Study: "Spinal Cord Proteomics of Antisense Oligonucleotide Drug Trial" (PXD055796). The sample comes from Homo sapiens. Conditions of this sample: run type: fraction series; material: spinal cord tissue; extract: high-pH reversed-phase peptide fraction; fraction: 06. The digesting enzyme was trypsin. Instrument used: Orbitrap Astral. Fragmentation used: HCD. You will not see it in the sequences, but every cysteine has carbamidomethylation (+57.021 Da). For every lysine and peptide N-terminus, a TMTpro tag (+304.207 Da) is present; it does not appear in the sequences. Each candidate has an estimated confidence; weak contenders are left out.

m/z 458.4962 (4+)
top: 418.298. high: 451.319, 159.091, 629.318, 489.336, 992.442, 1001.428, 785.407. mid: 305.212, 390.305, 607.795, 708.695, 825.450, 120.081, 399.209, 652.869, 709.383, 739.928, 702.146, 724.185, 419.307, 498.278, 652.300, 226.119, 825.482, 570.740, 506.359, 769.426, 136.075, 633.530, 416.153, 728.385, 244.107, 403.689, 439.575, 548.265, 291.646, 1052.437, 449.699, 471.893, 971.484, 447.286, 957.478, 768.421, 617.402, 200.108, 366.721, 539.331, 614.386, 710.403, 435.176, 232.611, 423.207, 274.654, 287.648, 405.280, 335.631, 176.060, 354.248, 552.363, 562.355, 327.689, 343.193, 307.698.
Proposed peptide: LAQAN[Deamidated]GWGVMVSHR
Certainty: 95%
Other possibilities: n/a
Calculated monoisotopic mass: 1829.9531 Da | Mass error: +1.4 ppm | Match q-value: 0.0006 | Source protein: Alpha-enolase (ENO1, P06733) | Protein positions: 359-372 | Taxon: Homo sapiens
Fragment ions: 399.209 y_3, 200.108 y_3++, 498.278 y_4, 629.318 y_5, 728.385 y_6, 785.407 y_7, 971.484 y_8, 607.795 y_11++, 471.893 y_13+++, 418.298 b_1, 489.336 b_2, 390.305 a_1, 416.153 internal N[Deamidated]GWG, 159.091 imm. W, 305.212 tag ion